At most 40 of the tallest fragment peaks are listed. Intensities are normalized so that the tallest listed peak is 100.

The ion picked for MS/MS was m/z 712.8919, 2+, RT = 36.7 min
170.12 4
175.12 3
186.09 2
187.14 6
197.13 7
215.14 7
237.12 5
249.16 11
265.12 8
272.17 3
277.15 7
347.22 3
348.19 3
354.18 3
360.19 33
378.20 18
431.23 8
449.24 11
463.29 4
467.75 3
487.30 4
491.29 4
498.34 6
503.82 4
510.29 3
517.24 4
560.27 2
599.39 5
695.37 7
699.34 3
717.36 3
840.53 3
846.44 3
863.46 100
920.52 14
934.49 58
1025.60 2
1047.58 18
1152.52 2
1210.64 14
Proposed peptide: ITYIAPAGQYSLK
Estimated confidence: almost certain
PTMs: none
Chemical formula: C67H105N15O19
Calculated monoisotopic mass: 1423.7711 Da
Explained intensity: 84%
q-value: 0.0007
Neutral mass: 1423.769 Da
Order not shown by the fragments: I1-T2, P6-A7, G8-Q9, S11-K13
Assigned peaks:
* 347.22 = y3
* 510.29 = y4
* 695.37 = y6
* 348.19 = y6++
* 863.46 = y8
* 934.49 = y9
* 467.75 = y9++
* 1047.58 = y10
* 1210.64 = y11
* 215.14 = b2
* 378.20 = b3
* 491.29 = b4
* 846.44 = y8-NH3
* 197.13 = b2-H2O
* 360.19 = b3-H2O
* 187.14 = a2
* 463.29 = a4
* 186.09 = GQ internal
* 237.12 = TY-CO internal
* 249.16 = YI-CO internal
* 265.12 = TY internal
* 277.15 = YI internal
* 354.18 = PAGQ internal
* 449.24 = TYIA internal
* 517.24 = PAGQY internal

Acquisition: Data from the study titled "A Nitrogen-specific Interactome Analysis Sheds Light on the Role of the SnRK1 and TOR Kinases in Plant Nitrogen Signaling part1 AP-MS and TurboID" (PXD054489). Sample source (organism): Arabidopsis thaliana. Recorded for this sample: strain: PSB-D cell culture; material: cell suspension culture cells. The protease used was trypsin. The instrument was Q Exactive.